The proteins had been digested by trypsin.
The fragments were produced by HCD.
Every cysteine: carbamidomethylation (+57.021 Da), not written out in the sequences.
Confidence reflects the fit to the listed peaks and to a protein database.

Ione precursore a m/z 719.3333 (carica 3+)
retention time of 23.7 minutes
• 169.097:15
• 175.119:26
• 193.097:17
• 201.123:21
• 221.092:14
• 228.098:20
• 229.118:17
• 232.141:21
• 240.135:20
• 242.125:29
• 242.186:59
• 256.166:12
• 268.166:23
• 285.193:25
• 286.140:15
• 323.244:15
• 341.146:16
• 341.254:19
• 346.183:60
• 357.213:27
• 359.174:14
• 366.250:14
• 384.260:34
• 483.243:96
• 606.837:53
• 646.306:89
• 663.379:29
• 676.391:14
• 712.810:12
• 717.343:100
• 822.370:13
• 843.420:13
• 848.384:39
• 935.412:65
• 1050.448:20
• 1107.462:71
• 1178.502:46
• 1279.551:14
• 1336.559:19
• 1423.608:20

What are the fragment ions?
175.119 → y1+
232.141 → y2+
346.183 → y3+
483.243 → y4+
242.125 → y4++
646.306 → y5+
717.343 → y6+
359.174 → y6++
848.384 → y7+
935.412 → y8+
1050.448 → y9+
1107.462 → y10+
1178.502 → y11+
1279.551 → y12+
1336.559 → y13+
1423.608 → y14+
285.193 → b2+
384.260 → b3+
268.166 → b2-NH3+
366.250 → b3-H2O+
193.097 → GY-CO internal
201.123 → VE-CO internal
221.092 → GY internal
229.118 → VE internal
286.140 → VEG internal
357.213 → KVE internal

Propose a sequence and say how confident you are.
[+43.0058]-LKVEGYSGTAGDSMAYHNGR (99%)

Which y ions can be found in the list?
y1, y2, y3, y4, y5, y6, y7, y8, y9, y10, y11, y12, y13 and y14.